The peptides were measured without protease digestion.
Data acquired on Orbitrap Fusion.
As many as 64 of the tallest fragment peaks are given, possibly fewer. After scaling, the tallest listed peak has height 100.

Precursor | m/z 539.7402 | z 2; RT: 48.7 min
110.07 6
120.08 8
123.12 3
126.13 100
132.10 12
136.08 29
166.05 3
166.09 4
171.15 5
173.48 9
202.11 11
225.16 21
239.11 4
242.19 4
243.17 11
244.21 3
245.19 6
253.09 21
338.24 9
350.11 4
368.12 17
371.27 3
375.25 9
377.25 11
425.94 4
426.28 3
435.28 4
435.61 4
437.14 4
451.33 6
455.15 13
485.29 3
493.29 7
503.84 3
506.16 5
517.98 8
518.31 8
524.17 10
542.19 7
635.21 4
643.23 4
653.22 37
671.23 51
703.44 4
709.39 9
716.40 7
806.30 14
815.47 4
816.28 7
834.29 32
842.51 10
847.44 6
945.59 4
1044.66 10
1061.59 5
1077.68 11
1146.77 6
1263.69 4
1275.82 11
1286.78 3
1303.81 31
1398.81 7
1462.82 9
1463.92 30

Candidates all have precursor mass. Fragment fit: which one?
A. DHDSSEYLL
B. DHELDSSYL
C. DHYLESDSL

Option A. Matched b and y ions per candidate: 8 for A, 2 for B and 2 for C.

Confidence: almost certain
Ion assignments:
m/z 110.07: imm. H
m/z 132.10: y1+
m/z 136.08: imm. Y
m/z 245.19: y2+
m/z 253.09: b2+
m/z 350.11: b3-H2O+
m/z 368.12: b3+
m/z 437.14: b4-H2O+
m/z 455.15: b4+
m/z 524.17: b5-H2O+
m/z 542.19: b5+
m/z 643.23: a6+
m/z 653.22: b6-H2O+
m/z 671.23: b6+
m/z 806.30: a7+
m/z 816.28: b7-H2O+
m/z 834.29: b7+